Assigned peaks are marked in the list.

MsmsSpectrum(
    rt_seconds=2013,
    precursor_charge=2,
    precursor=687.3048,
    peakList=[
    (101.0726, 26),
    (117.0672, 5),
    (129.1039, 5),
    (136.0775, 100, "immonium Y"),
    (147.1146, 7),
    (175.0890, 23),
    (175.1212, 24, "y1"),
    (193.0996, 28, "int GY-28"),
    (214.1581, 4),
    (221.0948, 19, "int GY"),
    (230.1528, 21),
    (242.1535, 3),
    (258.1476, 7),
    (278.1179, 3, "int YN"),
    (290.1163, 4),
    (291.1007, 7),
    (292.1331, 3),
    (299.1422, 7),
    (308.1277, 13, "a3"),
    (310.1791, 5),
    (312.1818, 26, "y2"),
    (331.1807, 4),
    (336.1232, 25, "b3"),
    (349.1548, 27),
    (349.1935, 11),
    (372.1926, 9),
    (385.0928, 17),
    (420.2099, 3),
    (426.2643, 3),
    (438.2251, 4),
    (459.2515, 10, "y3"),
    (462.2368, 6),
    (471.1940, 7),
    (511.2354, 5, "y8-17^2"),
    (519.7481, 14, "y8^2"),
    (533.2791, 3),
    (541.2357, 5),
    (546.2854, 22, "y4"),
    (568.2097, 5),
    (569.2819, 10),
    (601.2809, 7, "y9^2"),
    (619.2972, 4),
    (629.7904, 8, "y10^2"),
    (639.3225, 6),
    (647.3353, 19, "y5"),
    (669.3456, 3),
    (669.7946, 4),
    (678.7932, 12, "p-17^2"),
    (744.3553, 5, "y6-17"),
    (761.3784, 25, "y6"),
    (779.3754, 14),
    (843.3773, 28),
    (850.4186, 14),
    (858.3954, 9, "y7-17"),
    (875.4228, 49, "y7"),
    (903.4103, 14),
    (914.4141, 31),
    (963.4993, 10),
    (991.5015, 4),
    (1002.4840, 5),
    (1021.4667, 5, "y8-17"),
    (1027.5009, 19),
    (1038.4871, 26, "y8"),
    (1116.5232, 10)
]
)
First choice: [Formyl]-SGYYNNTSFHR - medium, 70%; else S[Formyl]GYYNNTSFHR - very low, 20%
These differ only in where the modification sits.

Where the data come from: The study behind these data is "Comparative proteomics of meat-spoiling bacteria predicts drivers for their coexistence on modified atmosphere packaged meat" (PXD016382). Conditions of this sample: material: bacterial cells; medium: meat simulation medium; time: exponential growth phase. The protein sample was treated with trypsin for digestion. Measured on Q Exactive HF-X (HCD).